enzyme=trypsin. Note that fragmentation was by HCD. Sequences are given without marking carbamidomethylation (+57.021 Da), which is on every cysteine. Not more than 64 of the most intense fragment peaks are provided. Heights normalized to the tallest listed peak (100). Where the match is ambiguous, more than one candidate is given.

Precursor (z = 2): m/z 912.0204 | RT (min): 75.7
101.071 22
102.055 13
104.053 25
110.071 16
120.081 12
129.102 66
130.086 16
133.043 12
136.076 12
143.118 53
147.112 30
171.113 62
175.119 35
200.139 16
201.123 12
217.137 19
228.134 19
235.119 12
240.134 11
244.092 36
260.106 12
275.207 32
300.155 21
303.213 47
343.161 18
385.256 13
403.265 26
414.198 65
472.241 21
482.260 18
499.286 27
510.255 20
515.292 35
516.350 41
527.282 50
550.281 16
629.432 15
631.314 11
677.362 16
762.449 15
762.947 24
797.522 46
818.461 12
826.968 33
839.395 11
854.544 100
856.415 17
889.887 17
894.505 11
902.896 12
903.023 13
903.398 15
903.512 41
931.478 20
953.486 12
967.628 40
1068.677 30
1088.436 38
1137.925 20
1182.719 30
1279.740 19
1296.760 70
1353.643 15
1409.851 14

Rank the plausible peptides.
AVENINNTLGPALLQKK - 0.99

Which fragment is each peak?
{"147.112": "y1", "275.207": "y2", "403.265": "y3", "516.350": "y4", "629.432": "y5", "797.522": "y7", "854.544": "y8", "967.628": "y9", "1068.677": "y10", "1182.719": "y11", "1296.760": "y12", "1409.851": "y13", "762.449": "y14^2", "826.968": "y15^2", "171.113": "b2", "300.155": "b3", "414.198": "b4", "527.282": "b5", "856.415": "b8", "129.102": "y1-H2O", "130.086": "y1-NH3", "385.256": "y3-H2O", "1279.740": "y12-NH3", "818.461": "y15-NH3^2", "510.255": "b5-NH3", "839.395": "b8-NH3", "143.118": "a2", "499.286": "a5", "903.023": "prec-H2O^2", "903.512": "prec-NH3^2", "200.139": "internal-NI-CO", "228.134": "internal-NI", "244.092": "internal-EN", "343.161": "internal-VEN", "101.071": "imm(Q)", "102.055": "imm(E)", "762.947": "y14^2 isotope"}

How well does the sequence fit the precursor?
-2.7 ppm, based on a calculated m/z of 912.0229.

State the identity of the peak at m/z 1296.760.
m/z 1296.760 is labelled y12, which refers to the last 12 residues (NNTLGPALLQKK), charge 1+.